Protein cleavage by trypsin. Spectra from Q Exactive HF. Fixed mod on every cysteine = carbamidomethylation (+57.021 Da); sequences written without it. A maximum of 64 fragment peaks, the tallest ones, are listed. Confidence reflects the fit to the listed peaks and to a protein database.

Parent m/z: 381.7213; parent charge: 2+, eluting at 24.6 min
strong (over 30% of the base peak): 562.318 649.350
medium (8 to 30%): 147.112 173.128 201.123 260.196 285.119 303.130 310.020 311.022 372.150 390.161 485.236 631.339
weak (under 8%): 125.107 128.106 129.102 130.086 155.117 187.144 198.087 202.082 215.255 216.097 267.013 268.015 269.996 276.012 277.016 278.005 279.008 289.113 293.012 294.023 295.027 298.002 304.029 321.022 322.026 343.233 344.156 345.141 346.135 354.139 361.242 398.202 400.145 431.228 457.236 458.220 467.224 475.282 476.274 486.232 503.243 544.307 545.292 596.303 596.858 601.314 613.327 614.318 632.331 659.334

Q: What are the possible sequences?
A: LSSNTIK
Posterior probability: 99%

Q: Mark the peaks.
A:
129.102	y1-H2O
130.086	y1-NH3
147.112	y1
173.128	a2
198.087	internal-NT-H2O
201.123	b2
202.082	internal-SN
216.097	internal-NT
260.196	y2
285.119	internal-SNT-H2O
289.113	internal-SSN
303.130	internal-SNT
343.233	y3-H2O
361.242	y3
390.161	internal-SSNT
475.282	y4
485.236	b5-H2O
503.243	b5
544.307	y5-H2O
545.292	y5-NH3
562.318	y5
631.339	y6-H2O
632.331	y6-NH3
649.350	y6

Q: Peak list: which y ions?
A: y1, y2, y3, y4, y5 and y6.